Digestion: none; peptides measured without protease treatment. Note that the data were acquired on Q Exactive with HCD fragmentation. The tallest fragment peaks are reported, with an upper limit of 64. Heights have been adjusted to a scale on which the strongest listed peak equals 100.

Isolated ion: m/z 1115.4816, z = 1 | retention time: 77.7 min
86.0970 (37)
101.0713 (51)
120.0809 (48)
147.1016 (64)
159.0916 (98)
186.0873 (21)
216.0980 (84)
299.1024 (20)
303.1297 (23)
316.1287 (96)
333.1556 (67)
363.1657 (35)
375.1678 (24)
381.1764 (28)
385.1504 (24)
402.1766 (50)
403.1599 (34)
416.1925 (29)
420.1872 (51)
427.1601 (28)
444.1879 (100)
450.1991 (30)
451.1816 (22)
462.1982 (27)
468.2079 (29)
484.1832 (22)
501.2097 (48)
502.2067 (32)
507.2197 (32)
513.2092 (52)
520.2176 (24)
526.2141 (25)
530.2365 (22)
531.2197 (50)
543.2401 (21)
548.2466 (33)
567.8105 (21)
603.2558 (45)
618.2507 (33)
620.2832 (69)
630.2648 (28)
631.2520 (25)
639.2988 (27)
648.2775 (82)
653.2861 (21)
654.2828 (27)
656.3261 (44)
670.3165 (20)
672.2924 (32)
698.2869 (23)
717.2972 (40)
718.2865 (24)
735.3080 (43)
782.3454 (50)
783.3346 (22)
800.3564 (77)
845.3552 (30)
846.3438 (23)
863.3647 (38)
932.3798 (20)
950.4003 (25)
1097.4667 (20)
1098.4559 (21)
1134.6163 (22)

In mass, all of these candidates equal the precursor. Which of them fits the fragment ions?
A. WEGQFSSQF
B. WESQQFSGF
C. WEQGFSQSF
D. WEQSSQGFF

Answer: C, WEQGFSQSF. Compare the matched b and y ions: 8 for A, 5 for B, 11 for C and 7 for D.

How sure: 99%
Explained peaks:
444.1879  b(3)
159.0916  imm. W
316.1287  b(2)
216.0980  internal SQ
648.2775  b(5)
800.3564  y(7)
620.2832  a(5)
333.1556  internal QGF
420.1872  internal QGFS
101.0713  imm. Q
782.3454  y(7)-H2O
501.2097  b(4)
120.0809  imm. F
735.3080  b(6)
717.2972  b(6)-H2O
863.3647  b(7)
363.1657  y(3)-H2O
672.2924  y(6)
845.3552  b(7)-H2O
450.1991  y(4)-H2O
416.1925  a(3)
468.2079  y(4)
630.2648  b(5)-H2O
381.1764  y(3)
462.1982  internal EQGF
654.2828  y(6)-H2O
631.2520  b(5)-NH3
950.4003  b(8)
718.2865  b(6)-NH3
303.1297  internal SQS
846.3438  b(7)-NH3
783.3346  y(7)-NH3
484.1832  b(4)-NH3
451.1816  y(4)-NH3
186.0873  internal QG
1098.4559  precursor-NH3
932.3798  b(8)-H2O
1097.4667  precursor-H2O